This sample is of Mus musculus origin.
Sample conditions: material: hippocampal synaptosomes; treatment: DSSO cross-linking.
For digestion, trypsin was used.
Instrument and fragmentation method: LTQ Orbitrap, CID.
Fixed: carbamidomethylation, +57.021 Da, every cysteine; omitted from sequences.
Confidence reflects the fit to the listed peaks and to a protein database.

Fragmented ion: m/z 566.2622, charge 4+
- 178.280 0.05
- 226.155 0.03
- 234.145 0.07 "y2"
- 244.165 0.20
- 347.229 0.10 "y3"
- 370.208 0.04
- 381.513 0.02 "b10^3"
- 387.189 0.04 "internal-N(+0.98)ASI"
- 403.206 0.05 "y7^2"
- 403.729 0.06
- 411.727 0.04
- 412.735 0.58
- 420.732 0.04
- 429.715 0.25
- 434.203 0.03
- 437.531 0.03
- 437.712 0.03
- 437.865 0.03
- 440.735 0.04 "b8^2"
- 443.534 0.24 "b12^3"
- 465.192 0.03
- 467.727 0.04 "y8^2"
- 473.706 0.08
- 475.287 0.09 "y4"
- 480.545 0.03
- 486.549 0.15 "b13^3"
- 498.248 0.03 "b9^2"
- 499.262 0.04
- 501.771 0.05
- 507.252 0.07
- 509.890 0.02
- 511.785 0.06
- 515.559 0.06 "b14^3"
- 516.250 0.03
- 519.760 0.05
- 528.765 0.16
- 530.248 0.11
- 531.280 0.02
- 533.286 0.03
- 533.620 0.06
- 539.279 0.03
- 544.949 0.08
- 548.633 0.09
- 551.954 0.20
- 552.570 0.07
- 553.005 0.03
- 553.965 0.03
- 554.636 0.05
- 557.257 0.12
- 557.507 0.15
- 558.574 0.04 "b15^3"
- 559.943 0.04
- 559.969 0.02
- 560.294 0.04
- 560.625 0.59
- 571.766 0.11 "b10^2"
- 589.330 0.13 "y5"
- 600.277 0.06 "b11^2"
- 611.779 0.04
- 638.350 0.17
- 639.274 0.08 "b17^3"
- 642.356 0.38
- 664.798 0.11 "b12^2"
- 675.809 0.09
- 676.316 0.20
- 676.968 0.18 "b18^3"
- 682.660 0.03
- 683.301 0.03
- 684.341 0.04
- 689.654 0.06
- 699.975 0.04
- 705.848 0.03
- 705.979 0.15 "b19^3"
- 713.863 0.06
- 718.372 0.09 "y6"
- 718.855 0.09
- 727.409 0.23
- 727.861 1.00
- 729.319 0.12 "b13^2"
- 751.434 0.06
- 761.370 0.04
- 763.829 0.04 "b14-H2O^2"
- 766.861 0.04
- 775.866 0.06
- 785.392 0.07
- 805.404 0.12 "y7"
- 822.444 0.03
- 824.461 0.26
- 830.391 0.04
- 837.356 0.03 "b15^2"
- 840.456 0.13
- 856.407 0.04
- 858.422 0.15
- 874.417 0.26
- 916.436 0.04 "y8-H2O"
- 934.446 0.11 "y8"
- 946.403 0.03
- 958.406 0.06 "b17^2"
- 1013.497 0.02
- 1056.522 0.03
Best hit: RSHN(+0.98)ASIIDM(+15.99)GEESENQLSK [0.90]
Mods: deamidation on N4 and oxidation on M10; Matched intensity: 24%; Backbone bonds with an ion: 12 of 19; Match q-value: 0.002; Organism: Mus musculus